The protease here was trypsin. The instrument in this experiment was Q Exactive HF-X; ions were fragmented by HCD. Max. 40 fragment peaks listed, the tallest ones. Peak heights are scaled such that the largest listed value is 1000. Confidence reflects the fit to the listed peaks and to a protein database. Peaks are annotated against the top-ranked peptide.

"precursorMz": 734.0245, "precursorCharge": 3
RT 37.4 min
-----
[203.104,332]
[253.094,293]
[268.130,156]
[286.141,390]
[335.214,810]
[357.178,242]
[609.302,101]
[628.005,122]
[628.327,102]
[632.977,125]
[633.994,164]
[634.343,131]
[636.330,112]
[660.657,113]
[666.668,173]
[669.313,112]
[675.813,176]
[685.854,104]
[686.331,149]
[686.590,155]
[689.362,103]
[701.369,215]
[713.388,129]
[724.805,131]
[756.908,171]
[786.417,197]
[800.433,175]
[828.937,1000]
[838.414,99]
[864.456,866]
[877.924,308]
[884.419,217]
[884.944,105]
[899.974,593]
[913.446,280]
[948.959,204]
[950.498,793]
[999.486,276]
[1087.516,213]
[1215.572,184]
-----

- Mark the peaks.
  {"y3 +PGR(+6.02)": 335.214, "y17^2": 877.924, "y18^2 +A": 913.446, "y19^2 +A": 948.959, "y19^3": 632.977, "y20^2 +T": 999.486, "b2 +TT": 203.104, "b13^2": 609.302, "b16^2 +VPV": 756.908, "y7-H3PO4": 689.362, "y8-H3PO4": 786.417, "y14-H3PO4^2": 713.388, "y16-H3PO4^2": 800.433, "y17-H3PO4^2": 828.937, "y18-H3PO4^2": 864.456, "y19-H3PO4^2": 899.974, "y20-H3PO4^2": 950.498, "b3-H2O": 286.141, "b4-H2O": 357.178, "precursor-H3PO4^3": 701.369}

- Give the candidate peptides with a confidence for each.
  TTTAAGSSHSR(+6.02)PGVPVEGS(+79.97)PGR(+6.02) (confident)